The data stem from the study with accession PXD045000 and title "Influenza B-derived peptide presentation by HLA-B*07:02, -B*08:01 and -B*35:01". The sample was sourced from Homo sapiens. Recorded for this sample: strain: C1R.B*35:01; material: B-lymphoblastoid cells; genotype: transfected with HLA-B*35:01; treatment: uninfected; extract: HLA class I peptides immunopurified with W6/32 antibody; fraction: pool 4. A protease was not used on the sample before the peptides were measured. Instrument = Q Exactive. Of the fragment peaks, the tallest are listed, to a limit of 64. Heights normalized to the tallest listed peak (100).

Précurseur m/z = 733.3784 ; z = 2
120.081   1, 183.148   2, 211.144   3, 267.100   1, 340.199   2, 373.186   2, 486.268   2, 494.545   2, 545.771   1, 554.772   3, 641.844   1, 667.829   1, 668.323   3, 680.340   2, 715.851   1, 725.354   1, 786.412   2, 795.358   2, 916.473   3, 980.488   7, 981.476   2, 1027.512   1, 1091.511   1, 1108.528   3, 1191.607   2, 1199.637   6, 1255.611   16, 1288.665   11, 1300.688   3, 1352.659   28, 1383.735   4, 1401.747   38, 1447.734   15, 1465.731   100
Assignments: 267.10 = y2+ | 680.34 = y5+ | 795.36 = y6+ | 980.49 = y8+ | 1108.53 = y9+ | 554.77 = y9++ | 1255.61 = y10+ | 1352.66 = y11+ | 211.14 = b2+ | 486.27 = b4+ | 786.41 = b7+ | 1199.64 = b10+ | 1300.69 = b11+ | 1091.51 = y9-NH3+ | 545.77 = y9-H2O++ | 1191.61 = y10-CH4SO+ | 1288.67 = y11-CH4SO+ | 667.83 = y11-H2O++ | 668.32 = y11-NH3++ | 340.20 = b3-H2O+ | 641.84 = b11-H2O++ | 183.15 = a2+ | 373.19 = internal PFQ | 120.08 = imm F
Proposed peptide: LPFQGKDRKETM(+15.99) (99%)
Modifications: oxidation on M12
Chemical formula: C63H104N18O20S
Mass error: +1.9 ppm
Share of listed intensity explained: 39%
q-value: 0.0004
Stretches of unproven order: G5-K6, R8-E10